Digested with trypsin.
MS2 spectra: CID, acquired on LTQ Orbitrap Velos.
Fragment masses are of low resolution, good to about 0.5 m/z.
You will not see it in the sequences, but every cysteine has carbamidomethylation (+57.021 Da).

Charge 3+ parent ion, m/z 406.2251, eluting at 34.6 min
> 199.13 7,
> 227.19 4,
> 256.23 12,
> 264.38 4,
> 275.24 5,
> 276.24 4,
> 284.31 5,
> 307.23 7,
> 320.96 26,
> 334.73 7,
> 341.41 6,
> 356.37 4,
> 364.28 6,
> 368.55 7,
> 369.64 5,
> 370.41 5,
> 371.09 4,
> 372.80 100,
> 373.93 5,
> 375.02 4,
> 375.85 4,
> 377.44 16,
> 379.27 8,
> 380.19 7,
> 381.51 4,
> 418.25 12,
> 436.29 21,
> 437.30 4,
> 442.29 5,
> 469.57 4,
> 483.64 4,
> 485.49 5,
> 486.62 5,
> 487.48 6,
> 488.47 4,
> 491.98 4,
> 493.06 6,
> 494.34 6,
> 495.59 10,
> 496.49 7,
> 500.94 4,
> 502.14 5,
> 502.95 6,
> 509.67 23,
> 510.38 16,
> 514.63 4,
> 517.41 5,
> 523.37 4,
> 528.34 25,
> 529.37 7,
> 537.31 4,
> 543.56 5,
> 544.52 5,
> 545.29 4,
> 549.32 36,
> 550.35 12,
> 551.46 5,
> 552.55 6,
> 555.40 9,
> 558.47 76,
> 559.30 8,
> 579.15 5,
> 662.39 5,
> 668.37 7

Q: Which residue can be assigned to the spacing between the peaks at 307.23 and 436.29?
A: That is a gap of 129.06, so it matches glutamate (E) (residue mass 129.04).

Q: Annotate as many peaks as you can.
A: b2 = 199.13, y2 = 307.23, y9(3+) = 372.80, y3-H2O = 418.25, y3 = 436.29, y3+i = 437.30, b4 = 442.29, y8(2+) = 509.67, y4 = 549.32, y4+i = 550.35, b5 = 555.40, y9(2+) = 558.47, y5 = 662.39, b6 = 668.37

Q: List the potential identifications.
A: TPDKILIECK
Chance of being right: 99%

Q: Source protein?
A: Acetyl-CoA carboxylase, isoform A (Acc, A1Z784), residues 1758 to 1767.

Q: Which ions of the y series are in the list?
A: y2, y3, y4, y5, y8 and y9.